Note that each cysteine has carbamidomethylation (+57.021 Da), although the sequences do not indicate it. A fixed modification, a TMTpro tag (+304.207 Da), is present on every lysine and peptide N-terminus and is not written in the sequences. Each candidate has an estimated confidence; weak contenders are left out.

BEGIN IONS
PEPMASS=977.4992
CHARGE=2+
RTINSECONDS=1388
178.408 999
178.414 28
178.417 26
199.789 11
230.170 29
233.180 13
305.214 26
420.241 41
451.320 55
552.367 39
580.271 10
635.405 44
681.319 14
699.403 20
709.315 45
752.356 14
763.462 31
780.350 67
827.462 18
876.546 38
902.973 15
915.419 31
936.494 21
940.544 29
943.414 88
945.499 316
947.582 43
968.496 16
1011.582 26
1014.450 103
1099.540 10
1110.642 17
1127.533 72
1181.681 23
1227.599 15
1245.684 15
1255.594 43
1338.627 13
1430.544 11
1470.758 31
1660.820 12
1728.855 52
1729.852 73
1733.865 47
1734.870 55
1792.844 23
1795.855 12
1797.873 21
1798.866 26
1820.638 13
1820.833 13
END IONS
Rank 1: DCEAYALQM[Oxidation]TK
Confidence in the match: very strong, 99%
Next best: none
Chemical formula: C71[13C]14H138N16[15N]4O27S2 | Calculated mass: 1952.9833 Da | Precursor error: +0.3 ppm | Cleavages seen: 10 of 10 | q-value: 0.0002 | Species: Homo sapiens | Order taken from the database: none
Labelled peaks: 305.214 is tag ion; 420.241 is b1; 451.320 is y1; 552.367 is y2; 580.271 is b2; 635.405 is y3-CH4SO; 681.319 is a3; 699.403 is y3; 709.315 is b3; 752.356 is a4; 763.462 is y4-CH4SO; 780.350 is b4; 827.462 is y4; 876.546 is y5-CH4SO; 915.419 is a5; 940.544 is y5; 943.414 is b5; 945.499 is p-CH4SO 2+; 947.582 is y6-CH4SO; 968.496 is p-H2O 2+; 1011.582 is y6; 1014.450 is b6; 1099.540 is a7; 1110.642 is y7-CH4SO; 1127.533 is b7; 1181.681 is y8-CH4SO; 1227.599 is a8; 1245.684 is y8; 1255.594 is b8; 1338.627 is b9-CH4SO; 1470.758 is y10-CH4SO

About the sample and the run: The sample was taken from Homo sapiens. Conditions of this sample: strain: HCT116; material: cell lysate; extract: soluble fraction after 48-58 °C heat gradient; multiplexed treatments: water control, O-acetyl-ADP-ribose, ADP-ribose, nicotinamide, NAD, AMP (1 mM each). Protein cleavage by trypsin. Instrument: Orbitrap Fusion Lumos (fragmentation by HCD).